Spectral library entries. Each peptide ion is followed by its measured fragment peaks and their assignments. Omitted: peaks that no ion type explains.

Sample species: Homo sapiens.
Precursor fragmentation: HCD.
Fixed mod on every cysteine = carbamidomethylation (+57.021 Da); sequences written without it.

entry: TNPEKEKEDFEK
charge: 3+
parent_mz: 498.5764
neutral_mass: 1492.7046
x: [129.102, 130.086, 147.113, 188.103, 198.087, 199.071, 199.108, 216.098, 227.102, 258.144, 423.222, 426.878, 427.212, 492.903, 526.766, 538.249, 591.288, 630.808, 639.813, 667.292, 688.324, 795.387, 924.434, 1052.532, 1181.571]
h: [8, 4, 8, 5, 4, 5, 4, 25, 6, 3, 6, 6, 7, 5, 6, 4, 3, 4, 100, 5, 6, 3, 5, 6, 3]
ann: ["y1-H2O", "y1-NH3", "y1", "a2", "b2-H2O", "b2-NH3", "internal PE-CO", "b2", "internal PE", "y2-H2O", "y3", "y10^3+", "y10^3+ isotope", "precursor-NH3^3+", "y8^2+", "y4", "y9^2+", "y10-H2O^2+", "y10^2+", "y5", "y11-NH3^2+", "y6", "y7", "y8", "y9"]
P(correct): 99%

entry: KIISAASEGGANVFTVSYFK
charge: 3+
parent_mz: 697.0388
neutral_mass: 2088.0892
x: [120.081, 129.102, 136.075, 147.113, 186.087, 201.123, 294.181, 355.270, 457.244, 544.276, 584.377, 599.827, 643.343, 671.413, 744.392, 800.456, 873.454, 891.460, 914.496, 985.528, 990.528, 1099.576, 1104.578, 1198.630]
h: [44, 29, 10, 15, 8, 8, 16, 15, 13, 30, 14, 13, 21, 8, 47, 10, 9, 100, 18, 22, 13, 27, 15, 9]
ann: ["immonium F", "y1-H2O", "immonium Y", "y1", "internal AN", "internal IS", "y2", "b3", "y3", "y4", "b6", "b13^2+", "y5", "b7", "y6", "b8", "y7-H2O", "y7", "b10", "b11", "y8", "b12", "y9", "b13"]
P(correct): 99%

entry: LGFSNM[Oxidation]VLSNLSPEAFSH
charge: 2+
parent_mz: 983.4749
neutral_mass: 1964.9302
x: [110.072, 120.081, 156.077, 243.108, 390.178, 448.188, 461.215, 687.308, 765.353, 774.341, 887.417, 951.466, 1001.465, 1088.498, 1201.590, 1279.629, 1282.630]
h: [32, 72, 69, 59, 28, 12, 14, 100, 13, 67, 16, 30, 28, 69, 47, 11, 16]
ann: ["immonium H", "immonium F", "y1", "y2", "y3", "internal SNM[Oxidation]V", "y4", "y6", "b7", "y7", "y8", "precursor-CH4SO^2+", "y9", "y10", "y11", "b12", "y12-H2O"]
P(correct): 99%